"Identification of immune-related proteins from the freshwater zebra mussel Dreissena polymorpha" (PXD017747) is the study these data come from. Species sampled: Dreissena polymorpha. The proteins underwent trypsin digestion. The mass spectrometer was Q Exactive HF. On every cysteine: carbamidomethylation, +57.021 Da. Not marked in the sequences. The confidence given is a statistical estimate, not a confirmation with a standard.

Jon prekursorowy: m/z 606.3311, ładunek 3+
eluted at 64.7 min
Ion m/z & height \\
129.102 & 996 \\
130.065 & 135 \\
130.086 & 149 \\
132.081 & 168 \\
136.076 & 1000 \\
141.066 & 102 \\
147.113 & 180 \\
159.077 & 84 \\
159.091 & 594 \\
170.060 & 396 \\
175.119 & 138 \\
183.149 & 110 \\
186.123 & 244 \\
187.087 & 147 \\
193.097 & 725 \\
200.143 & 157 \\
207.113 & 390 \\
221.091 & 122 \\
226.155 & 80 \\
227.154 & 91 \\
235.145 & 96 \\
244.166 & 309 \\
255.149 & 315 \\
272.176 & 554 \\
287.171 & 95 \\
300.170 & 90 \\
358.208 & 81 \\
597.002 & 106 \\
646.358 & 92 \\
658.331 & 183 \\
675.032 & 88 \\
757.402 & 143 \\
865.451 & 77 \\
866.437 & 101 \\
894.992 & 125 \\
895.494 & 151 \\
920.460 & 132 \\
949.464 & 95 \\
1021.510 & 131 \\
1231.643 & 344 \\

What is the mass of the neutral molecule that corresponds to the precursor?
The m/z less the proton mass (1.00728), all multiplied by 3, is 1815.971 Da.

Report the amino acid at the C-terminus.
K, lysine.

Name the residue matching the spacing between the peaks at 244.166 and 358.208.
Observed difference: 114.042. Matching residue: asparagine (N). Residue mass: 114.043.

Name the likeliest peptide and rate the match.
WITGKPLTYVNWNPK
Probability correct: 99%
Other possibilities: none found

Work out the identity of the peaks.
y1-H2O = 129.10, y1-NH3 = 130.09, Imm-Y = 136.08, internal TG-H2O = 141.07, y1 = 147.11, internal TG = 159.08, Imm-W = 159.09, internal GK = 186.12, y2-H2O = 226.16, y2 = 244.17, a2 = 272.18, internal TGK = 287.17, b2 = 300.17, y3 = 358.21, y5 = 658.33, y6 = 757.40, y7 = 920.46, y8 = 1021.51, y10 = 1231.64

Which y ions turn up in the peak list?
y1, y2, y3, y5, y6, y7, y8 and y10.

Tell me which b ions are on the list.
b2.